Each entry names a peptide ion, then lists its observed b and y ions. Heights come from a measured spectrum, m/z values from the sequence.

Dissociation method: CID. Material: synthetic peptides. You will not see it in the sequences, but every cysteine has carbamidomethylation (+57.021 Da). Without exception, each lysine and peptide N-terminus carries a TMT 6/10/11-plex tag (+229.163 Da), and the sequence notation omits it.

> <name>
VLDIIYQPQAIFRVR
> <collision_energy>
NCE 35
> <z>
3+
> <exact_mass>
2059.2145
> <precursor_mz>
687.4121
#	m/e	Rel. Int.	ion
1	557.350	100	b3
2	783.518	95	b5
3	752.443	87	y12++
4	670.434	55	b4
5	866.499	55	y14++
6	894.024	43	b13++
7	943.559	43	b14++
8	986.589	43	y8
9	493.798	31	y8++
10	946.581	29	b6
11	1074.640	29	b7
12	329.239	14	b1
13	761.478	11	y6
14	442.323	10	b2
15	639.359	10	y10++
16	809.957	10	y13++
17	577.357	8	y4
18	889.537	5	y7
19	690.441	4	y5
20	695.901	4	y11++
21	274.187	2	y2
22	381.243	2	y6++
23	430.288	2	y3
24	1114.648	2	y9
25	1277.711	2	y10
26	345.724	1	y5++
27	445.272	1	y7++
//

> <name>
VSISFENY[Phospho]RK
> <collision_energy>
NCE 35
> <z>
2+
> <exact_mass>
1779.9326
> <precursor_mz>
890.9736
#	m/e	Rel. Int.	ion
1	1252.593	100	y7
2	726.858	99	y9++
3	1452.709	73	y9
4	763.455	71	b5
5	376.276	66	y1
6	416.271	65	b2
7	529.355	60	b3
8	329.239	51	b1
9	1165.560	47	y6
10	616.387	44	b4
11	1365.677	31	y8
12	1405.672	29	b9
13	703.339	23	b9++
14	775.406	20	y3
15	1006.541	17	b7
16	626.800	16	y7++
17	683.342	15	y8++
18	532.377	14	y2
19	892.498	8	b6
20	1018.492	7	y5
21	1249.570	7	b8
22	583.284	5	y6++
23	509.750	2	y5++
//

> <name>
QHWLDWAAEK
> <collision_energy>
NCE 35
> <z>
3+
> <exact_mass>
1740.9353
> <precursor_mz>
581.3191
#	m/e	Rel. Int.	ion
1	548.282	100	b6++
2	505.318	99	y2
3	376.276	92	y1
4	619.319	81	b8++
5	576.355	65	y3
6	647.393	63	y4
7	683.841	47	b9++
8	495.288	32	b2
9	397.729	27	b4++
10	341.187	24	b3++
11	833.472	20	y5
12	909.478	19	b5
13	948.499	19	y6
14	794.451	18	b4
15	681.367	11	b3
16	583.801	9	b7++
17	624.335	8	y8++
18	417.240	7	y5++
19	531.295	7	y7++
20	358.229	4	b1
21	692.864	4	y9++
22	248.147	3	b2++
23	1061.583	3	y7
24	474.753	1	y6++
//